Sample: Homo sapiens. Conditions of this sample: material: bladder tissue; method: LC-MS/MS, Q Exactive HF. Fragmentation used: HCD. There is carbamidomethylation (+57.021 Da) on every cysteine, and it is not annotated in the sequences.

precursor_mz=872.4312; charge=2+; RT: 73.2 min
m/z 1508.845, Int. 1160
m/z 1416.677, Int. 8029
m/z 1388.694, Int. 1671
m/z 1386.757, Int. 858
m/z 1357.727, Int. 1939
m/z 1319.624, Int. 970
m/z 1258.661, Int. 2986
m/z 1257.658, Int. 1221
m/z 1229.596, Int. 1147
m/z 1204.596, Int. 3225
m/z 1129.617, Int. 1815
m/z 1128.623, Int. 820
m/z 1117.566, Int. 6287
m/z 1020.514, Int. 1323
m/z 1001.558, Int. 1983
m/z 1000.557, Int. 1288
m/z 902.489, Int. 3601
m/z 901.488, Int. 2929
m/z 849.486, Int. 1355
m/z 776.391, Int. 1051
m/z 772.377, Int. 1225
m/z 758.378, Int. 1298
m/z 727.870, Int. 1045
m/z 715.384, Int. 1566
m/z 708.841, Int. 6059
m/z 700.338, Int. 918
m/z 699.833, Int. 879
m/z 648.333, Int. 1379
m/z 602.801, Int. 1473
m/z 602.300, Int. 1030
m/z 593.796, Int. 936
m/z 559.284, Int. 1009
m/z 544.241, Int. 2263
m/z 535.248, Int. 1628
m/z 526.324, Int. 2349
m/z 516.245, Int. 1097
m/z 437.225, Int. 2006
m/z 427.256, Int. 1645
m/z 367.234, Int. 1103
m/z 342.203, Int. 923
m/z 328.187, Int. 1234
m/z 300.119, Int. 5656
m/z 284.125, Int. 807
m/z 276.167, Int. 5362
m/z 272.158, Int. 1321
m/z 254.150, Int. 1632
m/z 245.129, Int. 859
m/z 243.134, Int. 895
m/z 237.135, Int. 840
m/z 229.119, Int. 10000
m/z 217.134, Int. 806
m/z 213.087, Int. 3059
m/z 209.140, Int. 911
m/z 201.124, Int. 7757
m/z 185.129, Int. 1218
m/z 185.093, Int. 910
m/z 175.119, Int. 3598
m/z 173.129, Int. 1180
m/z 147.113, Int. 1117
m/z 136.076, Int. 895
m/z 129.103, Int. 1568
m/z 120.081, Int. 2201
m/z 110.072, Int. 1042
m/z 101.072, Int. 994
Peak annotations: 120.081 = immonium F | 175.119 = y1 | 185.093 = int. SP | 185.129 = int. AL | 201.124 = a2 | 213.087 = int. PD | 217.134 = int. PF-28 | 229.119 = b2 | 245.129 = int. PF | 276.167 = y2 | 300.119 = int. PDS | 328.187 = b3 | 437.225 = y9^2 | 535.248 = y5 | 544.241 = int. PDSPF | 559.284 = y11^2 | 593.796 = y12-18^2 | 602.801 = y12^2 | 648.333 = y6 | 699.833 = y14-18^2 | 700.338 = y14-18^2 13C | 708.841 = y14^2 | 758.378 = y15^2 | 776.391 = y8 | 1020.514 = y10 | 1117.566 = y11 | 1204.596 = y12 | 1319.624 = y13 | 1416.677 = y14
Putative peptide: DIVPDSPFPGALGSDTR
Probability: 99%
Mods: none
Monoisotopic mass: 1742.8475 Da
Bonds covered: 12 of 16
Source protein: Ubiquitin carboxyl-terminal hydrolase 10 (USP10, Q14694)
Organism: Homo sapiens
Measured neutral mass: 1742.848 Da
Stretches of unproven order: D1-I2, G10-A11, G13-D15